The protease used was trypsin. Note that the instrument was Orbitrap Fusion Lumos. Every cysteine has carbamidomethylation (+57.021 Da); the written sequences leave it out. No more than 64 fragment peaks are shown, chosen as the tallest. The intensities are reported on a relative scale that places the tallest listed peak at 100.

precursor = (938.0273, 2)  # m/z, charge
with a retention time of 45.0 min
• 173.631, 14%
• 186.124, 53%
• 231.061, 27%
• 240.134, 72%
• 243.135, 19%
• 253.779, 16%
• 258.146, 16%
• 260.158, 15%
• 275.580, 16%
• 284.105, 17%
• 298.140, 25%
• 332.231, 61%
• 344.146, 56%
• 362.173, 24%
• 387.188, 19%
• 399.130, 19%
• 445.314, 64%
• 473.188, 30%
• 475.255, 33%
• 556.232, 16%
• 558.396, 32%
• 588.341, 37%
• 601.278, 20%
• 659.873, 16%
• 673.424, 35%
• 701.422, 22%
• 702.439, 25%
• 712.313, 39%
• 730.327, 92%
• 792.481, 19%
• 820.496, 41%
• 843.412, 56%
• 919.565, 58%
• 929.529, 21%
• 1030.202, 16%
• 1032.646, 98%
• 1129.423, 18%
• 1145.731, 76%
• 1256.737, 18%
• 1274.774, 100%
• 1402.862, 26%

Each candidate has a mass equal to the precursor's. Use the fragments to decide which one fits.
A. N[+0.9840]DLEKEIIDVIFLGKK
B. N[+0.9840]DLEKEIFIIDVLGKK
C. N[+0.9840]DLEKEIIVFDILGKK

N[+0.9840]DLEKEIIVFDILGKK, labeled C. Looking at matched b and y ions, we get 13 for A, 12 for B and 16 for C.

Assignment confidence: high
Peak identities: int(GK) (186.124), b2 (231.061), int(EK-H2O) (240.134), int(LE) (243.135), int(EK) (258.146), y3 (332.231), b3 (344.146), int(VFD) (362.173), int(EKE) (387.188), y4 (445.314), b4 (473.188), int(IVFD) (475.255), y5 (558.396), b5 (601.278), y6 (673.424), b6-H2O (712.313), b6 (730.327), y7 (820.496), b7 (843.412), y8 (919.565), y9 (1032.646), y10 (1145.731), y11 (1274.774), y12 (1402.862)